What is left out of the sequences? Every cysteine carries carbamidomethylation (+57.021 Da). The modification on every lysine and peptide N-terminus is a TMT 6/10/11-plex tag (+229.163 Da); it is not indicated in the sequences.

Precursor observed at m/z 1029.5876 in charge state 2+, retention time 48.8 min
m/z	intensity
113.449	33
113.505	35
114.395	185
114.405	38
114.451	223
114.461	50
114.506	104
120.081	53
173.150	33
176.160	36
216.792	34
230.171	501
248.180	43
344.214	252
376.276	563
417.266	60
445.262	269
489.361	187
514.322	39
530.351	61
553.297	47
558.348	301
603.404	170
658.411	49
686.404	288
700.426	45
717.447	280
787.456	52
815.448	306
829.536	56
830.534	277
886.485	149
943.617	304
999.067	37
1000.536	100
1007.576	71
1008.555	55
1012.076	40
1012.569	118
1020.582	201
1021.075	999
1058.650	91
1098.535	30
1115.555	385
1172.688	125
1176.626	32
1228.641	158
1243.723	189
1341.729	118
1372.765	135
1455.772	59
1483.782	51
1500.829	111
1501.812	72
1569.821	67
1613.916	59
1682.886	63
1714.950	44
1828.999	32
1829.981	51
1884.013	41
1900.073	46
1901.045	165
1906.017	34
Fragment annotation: y(1) at 376.276, y(2) at 489.361, y(3) at 603.404, y(4) at 717.447, y(5) at 830.534, y(6) at 943.617, y(7) at 1058.650, y(8) at 1172.688, y(9) at 1243.723, y(10) at 1372.765, y(11) at 1500.829, y(12) at 1613.916, y(13) at 1714.950, b(1) at 344.214, b(2) at 445.262, b(3) at 558.348, b(4) at 686.404, b(5) at 815.448, b(6) at 886.485, b(7) at 1000.536, b(8) at 1115.555, b(9) at 1228.641, b(10) at 1341.729, b(11) at 1455.772, b(12) at 1569.821, b(13) at 1682.886, y(4)-NH3 at 700.426, b(8)-NH3 at 1098.535, a(2) at 417.266, a(3) at 530.351, a(4) at 658.411, a(5) at 787.456, prec-H2O²⁺ at 1020.582, prec-NH3²⁺ at 1021.075, intact tag at 230.171
Top candidate: NTLQEANDILNNLK
Confidence in the match: 99%
Not ruled out: n/a
Modifications: only the fixed ones
Calculated mass: 2057.1523 Da
Error: +4.1 ppm
Intensity explained: 79%
Bonds covered: 13 of 13
Order not shown by the fragments: none

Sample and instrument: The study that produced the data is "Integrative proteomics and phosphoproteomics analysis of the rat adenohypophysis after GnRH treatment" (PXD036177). Taxon: Rattus norvegicus. Recorded for this sample: material: adenohypophysis; multiplexed conditions: negative control and GnRH (gonadorelin) treated. Digest: trypsin. Spectra were acquired by HCD fragmentation; the instrument was Q Exactive HF.